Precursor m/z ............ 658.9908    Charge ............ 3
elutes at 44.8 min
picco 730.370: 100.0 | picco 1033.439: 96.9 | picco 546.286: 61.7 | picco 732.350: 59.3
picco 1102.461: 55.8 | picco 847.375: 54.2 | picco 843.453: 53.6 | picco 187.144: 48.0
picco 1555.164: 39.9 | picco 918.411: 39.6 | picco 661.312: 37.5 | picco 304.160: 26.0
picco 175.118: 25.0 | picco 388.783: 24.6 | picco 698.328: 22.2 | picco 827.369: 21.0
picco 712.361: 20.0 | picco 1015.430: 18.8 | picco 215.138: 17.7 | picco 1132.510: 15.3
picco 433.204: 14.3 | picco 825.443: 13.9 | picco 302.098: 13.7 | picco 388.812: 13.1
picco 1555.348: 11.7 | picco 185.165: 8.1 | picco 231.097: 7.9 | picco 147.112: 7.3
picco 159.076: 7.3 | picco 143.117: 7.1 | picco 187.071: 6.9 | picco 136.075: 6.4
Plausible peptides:
1. KAEATASALVDADADLEER - secure
Mods: none
Precursor mass error: -1.8 ppm
Intensity explained: 70%
Bonds covered: 11 of 18
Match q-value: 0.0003
Protein match: Charged multivesicular body protein 2A (CHMP2A, Q3T0U5)
Protein positions: 197-215
Residues the ladder does not order: K1-A8
Identified fragments:
b8: 730.370
y9: 1033.439
y4: 546.286
y6: 732.350
y7: 847.375
b9: 843.453
y8: 918.411
y5: 661.312
y2: 304.160
y1: 175.118
b8-H2O: 712.361
y9-H2O: 1015.430
y10: 1132.510
y3: 433.204
b9-H2O: 825.443
internal DAD: 302.098
internal AS: 159.076
internal DA: 187.071

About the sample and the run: The specimen is from Bos taurus. Conditions of this sample: strain: TBL20 (BL20 infected with Theileria annulata Hissar); material: extracellular vesicles from culture supernatant; treatment: Theileria annulata infection; time: 12 hours conditioning; medium: RPMI with 20% EV-depleted fetal calf serum; extract: ultracentrifugation EV pellet, tryptic digest. Protease: trypsin. Instrument of acquisition: Q Exactive.